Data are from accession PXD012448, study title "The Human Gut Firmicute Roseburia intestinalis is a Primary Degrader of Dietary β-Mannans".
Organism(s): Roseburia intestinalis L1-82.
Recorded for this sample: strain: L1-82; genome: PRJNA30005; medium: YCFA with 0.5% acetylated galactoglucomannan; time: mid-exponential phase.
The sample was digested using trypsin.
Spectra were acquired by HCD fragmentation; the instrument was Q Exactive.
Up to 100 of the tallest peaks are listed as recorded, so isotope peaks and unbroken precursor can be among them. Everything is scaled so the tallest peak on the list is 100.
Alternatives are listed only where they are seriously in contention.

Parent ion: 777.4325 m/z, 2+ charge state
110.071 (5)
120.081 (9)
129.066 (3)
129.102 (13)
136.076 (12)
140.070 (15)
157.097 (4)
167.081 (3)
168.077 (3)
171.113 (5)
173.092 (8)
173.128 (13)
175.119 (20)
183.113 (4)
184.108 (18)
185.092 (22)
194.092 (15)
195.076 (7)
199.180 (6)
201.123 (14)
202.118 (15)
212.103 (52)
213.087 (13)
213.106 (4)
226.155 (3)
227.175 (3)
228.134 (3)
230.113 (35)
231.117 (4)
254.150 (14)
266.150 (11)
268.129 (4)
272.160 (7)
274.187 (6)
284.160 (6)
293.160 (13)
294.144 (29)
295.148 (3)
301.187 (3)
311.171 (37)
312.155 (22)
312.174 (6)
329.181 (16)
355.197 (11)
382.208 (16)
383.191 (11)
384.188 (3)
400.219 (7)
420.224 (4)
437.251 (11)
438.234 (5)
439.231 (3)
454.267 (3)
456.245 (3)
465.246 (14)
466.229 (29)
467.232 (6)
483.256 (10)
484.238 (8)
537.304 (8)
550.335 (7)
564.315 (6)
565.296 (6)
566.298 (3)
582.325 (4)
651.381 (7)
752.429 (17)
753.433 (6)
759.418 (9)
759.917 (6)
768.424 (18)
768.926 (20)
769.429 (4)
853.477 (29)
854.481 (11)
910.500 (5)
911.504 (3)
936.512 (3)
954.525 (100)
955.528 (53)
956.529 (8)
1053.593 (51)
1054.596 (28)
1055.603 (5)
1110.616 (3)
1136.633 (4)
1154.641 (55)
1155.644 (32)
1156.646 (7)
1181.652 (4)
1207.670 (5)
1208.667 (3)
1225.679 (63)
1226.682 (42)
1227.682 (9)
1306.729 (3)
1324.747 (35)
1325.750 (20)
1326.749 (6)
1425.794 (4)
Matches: {"QTVATVTTTTLYVR": "99%"}
PTMs: none; Mass error: +2.8 ppm; Bond coverage: 13 of 13; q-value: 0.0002; Order taken from the database: none
Explained peaks: 954.525 [y_8+], 1225.679 [y_11+], 1154.641 [y_10+], 955.528 [y_8+ isotope], 212.103 [b_2-H2O+], 1053.593 [y_9+], 1226.682 [y_11+ isotope], 311.171 [b_3-H2O+], 1324.747 [y_12+], 230.113 [b_2+], 1155.644 [y_10+ isotope], 853.477 [y_7+], 1054.596 [y_9+ isotope], 312.155 [b_3-NH3+], 175.119 [y_1+], 1325.750 [y_12+ isotope], 768.926 [parent-H2O++ isotope], 768.424 [parent-H2O++], 752.429 [y_6+], 329.181 [b_3+], 382.208 [b_4-H2O+], 202.118 [a_2+], 254.150 [internal TVA-H2O], 201.123 [internal TV], 173.128 [internal TV-CO], 213.087 [b_2-NH3+], 136.076 [immonium Y], 383.191 [b_4-NH3+], 854.481 [y_7+ isotope], 437.251 [y_3+], 483.256 [b_5-H2O+], 1227.682 [y_11+ 2nd isotope], 956.529 [y_8+ 2nd isotope], 484.238 [b_5-NH3+], 173.092 [internal AT], 651.381 [y_5+], 550.335 [y_4+], 272.160 [internal TVA], 1156.646 [y_10+ 2nd isotope], 400.219 [b_4+], 753.433 [y_6+ isotope], 1326.749 [y_12+ 2nd isotope], 312.174 [b_3-H2O+ isotope], 274.187 [y_2+], 171.113 [internal VA], 1055.603 [y_9+ 2nd isotope], 1207.670 [y_11-H2O+], 582.325 [b_6-H2O+], 420.224 [y_3-NH3+], 769.429 [parent-H2O++ 2nd isotope], 1425.794 [y_13+], 231.117 [b_2+ isotope], 183.113 [internal TV-H2O], 1136.633 [y_10-H2O+], 213.106 [b_2-H2O+ isotope], 301.187 [a_3+], 1306.729 [y_12-H2O+], 1208.667 [y_11-H2O+ isotope], 936.512 [y_8-H2O+]